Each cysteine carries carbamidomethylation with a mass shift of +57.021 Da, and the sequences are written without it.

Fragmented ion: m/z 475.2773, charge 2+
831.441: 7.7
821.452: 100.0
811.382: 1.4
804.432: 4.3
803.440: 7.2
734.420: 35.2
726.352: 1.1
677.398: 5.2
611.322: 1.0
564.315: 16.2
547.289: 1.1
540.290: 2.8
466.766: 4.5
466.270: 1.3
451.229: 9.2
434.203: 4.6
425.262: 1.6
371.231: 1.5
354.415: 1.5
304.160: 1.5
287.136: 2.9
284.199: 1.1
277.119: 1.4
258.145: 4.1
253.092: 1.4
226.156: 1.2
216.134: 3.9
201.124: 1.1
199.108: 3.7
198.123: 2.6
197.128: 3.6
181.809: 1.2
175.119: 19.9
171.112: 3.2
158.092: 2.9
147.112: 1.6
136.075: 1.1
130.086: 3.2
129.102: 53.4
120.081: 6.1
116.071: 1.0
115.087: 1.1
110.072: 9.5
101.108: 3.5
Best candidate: KSGLLFER (prob. 0.99)
Chemical formula: C43H72N12O12
Precursor error: +0.8 ppm
Cleavages seen: 7 of 7
Measured neutral mass: 948.540 Da
Residues whose order the peaks leave open: none
Peak identities:
175.119 y1
304.160 y2
451.229 y3
564.315 y4
677.398 y5
734.420 y6
821.452 y7
216.134 b2
158.092 y1-NH3
287.136 y2-NH3
434.203 y3-NH3
547.289 y4-NH3
803.440 y7-H2O
804.432 y7-NH3
198.123 b2-H2O
199.108 b2-NH3
101.108 a1
466.270 precursor-H2O++
466.766 precursor-NH3++
171.112 int. GL
258.145 int. SGL
277.119 int. FE
284.199 int. GLL
371.231 int. SGLL
120.081 Imm-F

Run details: The digest was prepared with trypsin. The experiment used Q Exactive as its mass spectrometer.